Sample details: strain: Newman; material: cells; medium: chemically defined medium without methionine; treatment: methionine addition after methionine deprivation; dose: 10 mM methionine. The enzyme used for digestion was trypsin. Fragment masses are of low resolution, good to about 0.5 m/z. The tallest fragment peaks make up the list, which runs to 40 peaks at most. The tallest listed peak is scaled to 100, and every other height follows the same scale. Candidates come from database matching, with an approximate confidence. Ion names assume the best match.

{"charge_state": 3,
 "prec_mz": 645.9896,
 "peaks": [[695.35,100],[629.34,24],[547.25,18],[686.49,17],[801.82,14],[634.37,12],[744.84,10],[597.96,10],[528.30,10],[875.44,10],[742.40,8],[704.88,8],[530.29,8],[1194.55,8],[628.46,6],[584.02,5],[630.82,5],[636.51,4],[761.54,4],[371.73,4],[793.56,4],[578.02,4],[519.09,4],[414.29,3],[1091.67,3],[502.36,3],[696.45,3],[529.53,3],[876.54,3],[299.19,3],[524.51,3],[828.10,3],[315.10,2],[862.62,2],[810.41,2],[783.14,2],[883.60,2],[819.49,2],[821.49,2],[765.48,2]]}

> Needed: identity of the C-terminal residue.
Arginine, R.

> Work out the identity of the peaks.
mz,ion
299.19,y2
414.29,y3
528.30,y4
629.34,y5
315.10,y5++
742.40,y6
371.73,y6++
695.35,y12++
744.84,y13++
801.82,y14++
875.44,y15++
584.02,y15+++
547.25,b5
1194.55,b11
597.96,b11++
704.88,b13++
686.49,y12-H2O++
530.29,b5-NH3
810.41,b15-H2O++

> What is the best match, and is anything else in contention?
ADFNVPLK[+8.0142]DGEITNDNR[+10.0083], 0.99

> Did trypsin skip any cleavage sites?
No, none.